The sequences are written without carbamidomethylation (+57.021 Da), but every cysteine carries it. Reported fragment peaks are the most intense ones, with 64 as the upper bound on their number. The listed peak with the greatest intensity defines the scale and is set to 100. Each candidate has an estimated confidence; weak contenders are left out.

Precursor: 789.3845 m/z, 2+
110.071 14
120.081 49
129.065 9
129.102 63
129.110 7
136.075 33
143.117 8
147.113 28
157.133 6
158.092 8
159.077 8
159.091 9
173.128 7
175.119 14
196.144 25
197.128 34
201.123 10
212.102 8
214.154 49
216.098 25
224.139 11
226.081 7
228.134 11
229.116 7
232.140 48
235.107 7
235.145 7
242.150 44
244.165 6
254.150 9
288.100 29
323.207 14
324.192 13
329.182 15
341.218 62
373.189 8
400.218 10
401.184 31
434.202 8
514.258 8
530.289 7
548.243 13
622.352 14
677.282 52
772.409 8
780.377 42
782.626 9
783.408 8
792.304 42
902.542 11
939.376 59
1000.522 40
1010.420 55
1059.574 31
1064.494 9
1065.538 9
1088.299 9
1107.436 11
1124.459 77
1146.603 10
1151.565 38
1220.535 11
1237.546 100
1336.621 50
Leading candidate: QLVLNAFDENSDGR 99%
Chemical formula: C66H104N20O25 | Calculated monoisotopic mass: 1576.7481 Da | Bonds covered: 11 of 13 | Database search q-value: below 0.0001 | From protein: Calretinin,Secretagogin,Calbindin,Calbindin-32 (MEDL_10893, A0A8S3QH27) | Protein positions: 82-95 | Neutral mass: 1576.754 Da | Residues the ladder does not order: Q1-L2, S11-D12
Interpreted peaks: 120.081 (Imm-F), 158.092 (y1-NH3), 175.119 (y1), 214.154 (a2), 224.139 (b2-H2O), 228.134 (int LN), 232.140 (y2), 242.150 (b2), 323.207 (b3-H2O), 324.192 (b3-NH3), 341.218 (b3), 434.202 (y4), 548.243 (y5), 622.352 (b6-NH3), 677.282 (y6), 780.377 (precursor-H2O 2+), 792.304 (y7), 939.376 (y8), 1010.420 (y9), 1107.436 (y10-NH3), 1124.459 (y10), 1237.546 (y11), 1336.621 (y12)

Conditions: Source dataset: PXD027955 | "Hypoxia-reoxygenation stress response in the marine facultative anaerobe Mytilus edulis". The sample was taken from Mytilus edulis. Protease: trypsin. Spectra from Q Exactive.